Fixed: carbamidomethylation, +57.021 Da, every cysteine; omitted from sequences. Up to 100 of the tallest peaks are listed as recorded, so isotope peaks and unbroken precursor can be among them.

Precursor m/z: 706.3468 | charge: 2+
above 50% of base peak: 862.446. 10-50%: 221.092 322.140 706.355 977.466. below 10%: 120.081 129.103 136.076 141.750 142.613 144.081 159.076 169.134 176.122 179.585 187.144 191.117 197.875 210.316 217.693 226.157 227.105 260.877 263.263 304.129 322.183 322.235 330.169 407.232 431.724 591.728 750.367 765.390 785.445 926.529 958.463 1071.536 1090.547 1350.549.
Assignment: YGTLDPTEVNFR
Match confidence: 99%
PTMs: none
Formula: C63H94N16O21
Share of listed intensity explained: 66%
Cleavages seen: 6 of 11
From protein: Protein yellow (LOC113498622, A0A7E5W1J7)
Observed mass: 1410.679 Da
Peptide ends: one end was not made by the enzyme
Order taken from the database: Y1-G2, T7-N10, F11-R12
Interpreted peaks: [(322.183, "y2"), (765.390, "y6"), (862.446, "y7"), (431.724, "y7^2+"), (977.466, "y8"), (1090.547, "y9"), (221.092, "b2"), (322.140, "b3"), (304.129, "b3-H2O"), (958.463, "b9-H2O"), (159.076, "internal GT"), (120.081, "immonium F"), (136.076, "immonium Y")]

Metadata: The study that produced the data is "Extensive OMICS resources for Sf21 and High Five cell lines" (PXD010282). Species in the dataset: Spodoptera frugiperda and Trichoplusia ni. Sample conditions: strain: High Five; material: cells; extract: tryptic peptides, high pH reversed-phase prefractionated; method: MaxQuant Andromeda peak list, HCD FTMS. Enzymatic digestion was performed using trypsin. Fragment peaks have been charge-reduced to 1+ wherever their charge could be determined.